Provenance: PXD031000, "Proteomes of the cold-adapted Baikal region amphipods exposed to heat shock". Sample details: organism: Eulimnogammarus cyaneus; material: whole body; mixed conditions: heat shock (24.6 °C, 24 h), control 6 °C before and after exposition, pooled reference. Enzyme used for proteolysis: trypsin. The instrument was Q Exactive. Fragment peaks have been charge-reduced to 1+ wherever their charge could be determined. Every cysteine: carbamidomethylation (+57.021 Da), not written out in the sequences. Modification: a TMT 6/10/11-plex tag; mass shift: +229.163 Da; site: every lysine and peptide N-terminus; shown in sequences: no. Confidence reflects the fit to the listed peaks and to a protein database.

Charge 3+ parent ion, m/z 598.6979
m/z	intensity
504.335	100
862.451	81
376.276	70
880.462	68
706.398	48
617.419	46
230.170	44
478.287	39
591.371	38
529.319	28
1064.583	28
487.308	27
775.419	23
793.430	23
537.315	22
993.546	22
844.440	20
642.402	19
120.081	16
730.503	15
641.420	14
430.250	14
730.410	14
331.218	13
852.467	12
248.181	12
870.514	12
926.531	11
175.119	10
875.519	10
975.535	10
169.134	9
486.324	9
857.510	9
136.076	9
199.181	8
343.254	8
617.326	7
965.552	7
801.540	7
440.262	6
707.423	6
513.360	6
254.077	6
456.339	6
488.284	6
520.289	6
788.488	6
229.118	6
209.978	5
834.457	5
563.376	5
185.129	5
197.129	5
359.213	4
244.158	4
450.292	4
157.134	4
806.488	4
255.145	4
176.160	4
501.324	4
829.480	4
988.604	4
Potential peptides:
* LLGQFSLVGIPPAPR | low
* ILGQFSLVGIPPAPR | low
These differ only by I and L, which have the same mass.
Measured neutral mass: 1793.072 Da
Matched peaks, taking the likeliest candidate: y1 175.119, y4 440.262, y5 537.315, y7 707.423, y8 806.488, b1 343.254, b2 456.339, b3 513.360, b4 641.420, b5 788.488, b6 875.519, b7 988.604, y2-NH3 255.145, y5-NH3 520.289, b6-H2O 857.510, imm. F 120.081, whole tag 230.170